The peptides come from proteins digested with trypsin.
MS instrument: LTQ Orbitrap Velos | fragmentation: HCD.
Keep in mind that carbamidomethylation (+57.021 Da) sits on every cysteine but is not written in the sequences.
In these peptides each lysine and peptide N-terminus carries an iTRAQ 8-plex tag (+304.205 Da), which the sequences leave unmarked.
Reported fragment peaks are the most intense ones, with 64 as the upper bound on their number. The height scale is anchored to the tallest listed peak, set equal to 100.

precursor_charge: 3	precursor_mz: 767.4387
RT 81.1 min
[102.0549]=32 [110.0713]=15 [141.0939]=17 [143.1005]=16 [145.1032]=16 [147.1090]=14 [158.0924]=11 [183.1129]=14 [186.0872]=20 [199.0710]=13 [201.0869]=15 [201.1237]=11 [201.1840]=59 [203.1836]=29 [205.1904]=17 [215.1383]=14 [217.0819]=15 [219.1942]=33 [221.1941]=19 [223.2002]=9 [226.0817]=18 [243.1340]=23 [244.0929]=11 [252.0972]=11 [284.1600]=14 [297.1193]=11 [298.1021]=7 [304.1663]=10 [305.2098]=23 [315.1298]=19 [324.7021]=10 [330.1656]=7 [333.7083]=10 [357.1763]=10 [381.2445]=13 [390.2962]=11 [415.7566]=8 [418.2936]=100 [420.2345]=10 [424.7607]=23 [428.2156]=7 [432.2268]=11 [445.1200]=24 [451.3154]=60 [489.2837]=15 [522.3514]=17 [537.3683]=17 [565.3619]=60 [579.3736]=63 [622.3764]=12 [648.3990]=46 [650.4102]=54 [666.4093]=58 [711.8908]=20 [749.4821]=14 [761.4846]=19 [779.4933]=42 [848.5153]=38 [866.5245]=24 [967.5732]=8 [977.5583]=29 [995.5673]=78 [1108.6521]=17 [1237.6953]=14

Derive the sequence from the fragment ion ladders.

The neutral mass calculated from the precursor m/z 767.4387 and charge 3+ is 2299.294 Da.

y series, read from the C-terminus, beginning at water plus a proton (19.018):
y1 451.3154: +432.2976 = K(+304.21)
y2 522.3514: +71.0360 = A
y3 579.3736: +57.0222 = G
y4 650.4102: +71.0366 = A
y5 749.4821: +99.0719 = V
Gap between the last y ion and the whole peptide (MH+): 1550.82 = a stretch of undetermined residues

b series (read from the N-terminus; start 1.007, a proton):
b1 418.2936: +417.2863 = L/I with the terminal +304.21
b2 565.3619: +147.0683 = F
b3 666.4093: +101.0474 = T
b4 779.4933: +113.0840 = L/I
b5 866.5245: +87.0312 = S
b6 995.5673: +129.0428 = E
b7 1108.6521: +113.0848 = L/I
b8 1237.6953: +129.0432 = E

Joining the ladders at b 1237.6953 and y 749.4821: 314.13 = possibly Q + W (order not shown)

Putting the steps together: LFTLSELE[314.13]VAGAK. This is not a full sequence. I and L are not distinguished.

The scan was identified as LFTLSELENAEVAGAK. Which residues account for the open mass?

314.13: NAE, 314.123 by calculation
Its calculated mass is 2299.288 Da, and the precursor gives 2299.294.

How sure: almost certain
Annotation: b1 418.2936, b6 995.5673, y3 579.3736, y1 451.3154, b2 565.3619, b3 666.4093, y4 650.4102, b3-H2O 648.3990, b4 779.4933, b5-H2O 848.5153, immonium E 102.0549, b6-H2O 977.5583, b5 866.5245, cleaved tag 305.2098, int EL 243.1340, int NA 186.0872, int ENA 315.1298, b4-H2O 761.4846, int EN-H2O 226.0817, y2 522.3514, b7 1108.6521, a2 537.3683, int AE 201.0869, int SE 217.0819, int LS-H2O 183.1129, int TL 215.1383, y5 749.4821, b8 1237.6953, int SE-H2O 199.0710, int ENA-H2O 297.1193, int LS 201.1237, a1 390.2962, int EN 244.0929, int NA-CO 158.0924, int LEN 357.1763, a6 967.5732, int LSE 330.1656, int LENA 428.2156